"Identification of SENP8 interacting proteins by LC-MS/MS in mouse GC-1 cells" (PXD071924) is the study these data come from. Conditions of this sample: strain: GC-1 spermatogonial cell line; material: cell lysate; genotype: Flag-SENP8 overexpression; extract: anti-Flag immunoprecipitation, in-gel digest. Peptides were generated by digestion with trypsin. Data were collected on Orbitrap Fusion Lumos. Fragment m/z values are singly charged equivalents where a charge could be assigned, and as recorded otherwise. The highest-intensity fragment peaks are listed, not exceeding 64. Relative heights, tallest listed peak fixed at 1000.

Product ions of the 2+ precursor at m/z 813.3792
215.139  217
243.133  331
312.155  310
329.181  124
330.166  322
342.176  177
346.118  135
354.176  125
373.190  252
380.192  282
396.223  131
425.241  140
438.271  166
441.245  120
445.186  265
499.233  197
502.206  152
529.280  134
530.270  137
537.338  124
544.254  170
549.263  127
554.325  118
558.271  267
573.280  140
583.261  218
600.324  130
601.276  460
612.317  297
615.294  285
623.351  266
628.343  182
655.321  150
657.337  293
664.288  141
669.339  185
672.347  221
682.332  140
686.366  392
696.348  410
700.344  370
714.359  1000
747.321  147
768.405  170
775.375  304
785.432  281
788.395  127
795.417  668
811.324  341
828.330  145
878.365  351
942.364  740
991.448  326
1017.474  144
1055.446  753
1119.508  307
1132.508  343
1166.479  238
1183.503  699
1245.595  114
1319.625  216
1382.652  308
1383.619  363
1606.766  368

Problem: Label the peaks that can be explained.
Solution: y_5+ = 549.263 | y_6+ +D = 664.288 | y_7+ +M[Oxidation] = 811.324 | y_8+ +M = 942.364 | y_9+ +L = 1055.446 | y_10+ +Q = 1183.503 | y_12+ +SI = 1383.619 | b_2+ +IE = 243.133 | b_3+ +S = 330.166 | y_7-CH4SO+ = 747.321 | y_8-CH4SO+ = 878.365 | y_9-CH4SO+ = 991.448 | y_10-CH4SO+ = 1119.508 | y_10-NH3+ = 1166.479 | y_12-CH4SO+ = 1319.625 | b_3-H2O+ = 312.155 | b_4-H2O+ = 425.241 | a_2+ = 215.139 | internal SIQ = 329.181 | internal QLM = 373.190

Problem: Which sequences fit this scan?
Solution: IESIQLMM[Oxidation]DSETGR
Probability: 98%
Competing matches: none close